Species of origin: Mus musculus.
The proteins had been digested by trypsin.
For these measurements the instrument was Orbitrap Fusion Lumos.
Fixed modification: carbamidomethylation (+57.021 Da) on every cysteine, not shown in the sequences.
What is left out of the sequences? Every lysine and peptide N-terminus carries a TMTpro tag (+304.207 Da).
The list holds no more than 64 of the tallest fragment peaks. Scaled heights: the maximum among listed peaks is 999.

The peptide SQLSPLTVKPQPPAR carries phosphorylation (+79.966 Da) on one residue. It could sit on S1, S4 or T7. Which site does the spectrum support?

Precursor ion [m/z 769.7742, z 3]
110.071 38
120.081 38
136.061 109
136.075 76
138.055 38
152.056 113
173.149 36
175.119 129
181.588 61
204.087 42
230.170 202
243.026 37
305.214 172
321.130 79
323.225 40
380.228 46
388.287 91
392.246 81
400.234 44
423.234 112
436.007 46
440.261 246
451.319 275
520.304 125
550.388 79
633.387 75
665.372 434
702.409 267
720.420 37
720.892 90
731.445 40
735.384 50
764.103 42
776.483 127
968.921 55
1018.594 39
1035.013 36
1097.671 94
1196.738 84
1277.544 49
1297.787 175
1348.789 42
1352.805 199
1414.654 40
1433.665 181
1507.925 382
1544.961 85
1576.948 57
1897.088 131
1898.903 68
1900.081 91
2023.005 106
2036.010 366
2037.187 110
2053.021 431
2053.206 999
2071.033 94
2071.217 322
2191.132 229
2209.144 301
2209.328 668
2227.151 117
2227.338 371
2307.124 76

The site is S4, that is, SQLS[Phospho]PLTVKPQPPAR. Localization to S4 is in line with b1 at 392.246, b2 at 520.304 and b3 at 633.387; localization to S1 is not. The signal assigned to y9 at 1297.787 and y11 at 1507.925 is compatible with S4 and not with T7.

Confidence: 99%
Peak annotations: {"y1": 175.119, "cleaved tag": 305.214, "b1": 392.246, "y4-NH3": 423.234, "y4": 440.261, "b2": 520.304, "b3": 633.387, "y6": 665.372, "b4-H3PO4": 702.409, "p-NH3^3": 764.103, "y7": 1097.671, "y8": 1196.738, "y9": 1297.787, "y11": 1507.925, "b9-H3PO4": 1544.961, "y12-H3PO4": 1576.948}